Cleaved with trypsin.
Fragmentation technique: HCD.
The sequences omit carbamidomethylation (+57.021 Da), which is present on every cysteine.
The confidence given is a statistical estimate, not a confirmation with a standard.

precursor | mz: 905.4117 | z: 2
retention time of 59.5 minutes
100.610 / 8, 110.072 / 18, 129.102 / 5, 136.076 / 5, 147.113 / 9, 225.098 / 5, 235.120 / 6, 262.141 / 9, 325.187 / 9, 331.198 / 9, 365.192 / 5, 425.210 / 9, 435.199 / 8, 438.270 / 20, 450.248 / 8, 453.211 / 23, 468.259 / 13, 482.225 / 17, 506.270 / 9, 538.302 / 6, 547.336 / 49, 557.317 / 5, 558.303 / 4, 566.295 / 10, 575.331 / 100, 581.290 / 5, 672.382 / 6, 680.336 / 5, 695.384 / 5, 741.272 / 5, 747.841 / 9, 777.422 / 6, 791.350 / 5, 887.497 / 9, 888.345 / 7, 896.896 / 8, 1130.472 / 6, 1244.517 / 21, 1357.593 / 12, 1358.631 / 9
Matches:
1) DLSHINTNSSCVGYDK (99%)
Molecular formula: C74H116N22O29S | Monoisotopic mass: 1808.7999 Da | Precursor mass error: +4.9 ppm | Backbone bonds with an ion: 10 of 15 | Precursor neutral mass: 1808.809 Da | Stretches of unproven order: D1-L2, T7-C11
Labelled peaks:
100.610 / 8 (unknown), 110.072 / 18 (immonium H), 129.102 / 5 (y1-H2O), 136.076 / 5 (immonium Y), 147.113 / 9 (y1), 225.098 / 5 (unknown), 235.120 / 6 (unknown), 262.141 / 9 (y2), 325.187 / 9 (unknown), 331.198 / 9 (unknown), 365.192 / 5 (internal HIN), 425.210 / 9 (y3), 435.199 / 8 (b4-H2O), 438.270 / 20 (unknown), 450.248 / 8 (unknown), 453.211 / 23 (b4), 468.259 / 13 (unknown), 482.225 / 17 (y4), 506.270 / 9 (unknown), 538.302 / 6 (a5), 547.336 / 49 (unknown), 557.317 / 5 (unknown), 558.303 / 4 (unknown), 566.295 / 10 (b5), 575.331 / 100 (unknown), 581.290 / 5 (y5), 672.382 / 6 (unknown), 680.336 / 5 (b6), 695.384 / 5 (unknown), 741.272 / 5 (unknown), 747.841 / 9 (y13++), 777.422 / 6 (unknown), 791.350 / 5 (y14++), 887.497 / 9 (unknown), 888.345 / 7 (unknown), 896.896 / 8 (p-NH3++), 1130.472 / 6 (y10), 1244.517 / 21 (y11), 1357.593 / 12 (y12), 1358.631 / 9 (unknown)